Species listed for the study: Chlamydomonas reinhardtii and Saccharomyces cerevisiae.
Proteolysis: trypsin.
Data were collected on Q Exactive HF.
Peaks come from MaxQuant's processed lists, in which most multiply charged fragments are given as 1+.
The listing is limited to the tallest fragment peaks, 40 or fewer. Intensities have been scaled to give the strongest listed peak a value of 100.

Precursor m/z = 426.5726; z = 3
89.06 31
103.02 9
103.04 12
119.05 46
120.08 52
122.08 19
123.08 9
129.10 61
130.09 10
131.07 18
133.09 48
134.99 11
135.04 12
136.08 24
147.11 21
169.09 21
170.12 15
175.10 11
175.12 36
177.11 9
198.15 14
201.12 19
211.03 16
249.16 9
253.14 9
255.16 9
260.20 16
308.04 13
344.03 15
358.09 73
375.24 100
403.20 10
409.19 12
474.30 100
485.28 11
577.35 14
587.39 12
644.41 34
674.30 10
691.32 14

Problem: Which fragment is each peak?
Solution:
- 175.12: y1 +R
- 375.24: y3 +SI
- 474.30: y4 +V
- 587.39: y5 +L
- 644.41: y6 +G
- 691.32: b6
- 674.30: b6-NH3
- 403.20: int. PFTG
- 120.08: imm(F)

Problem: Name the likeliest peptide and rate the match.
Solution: KC(cam)PFTGLVSIR
Confidence: 0.99

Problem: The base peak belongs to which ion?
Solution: m/z 375.24 is identified as y3, representing the last 3 residues (SIR), charge 1+.

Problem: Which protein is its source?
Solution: Small ribosomal subunit protein uS17A (RPS11A, P0CX47, Saccharomyces cerevisiae), residues 57 to 67.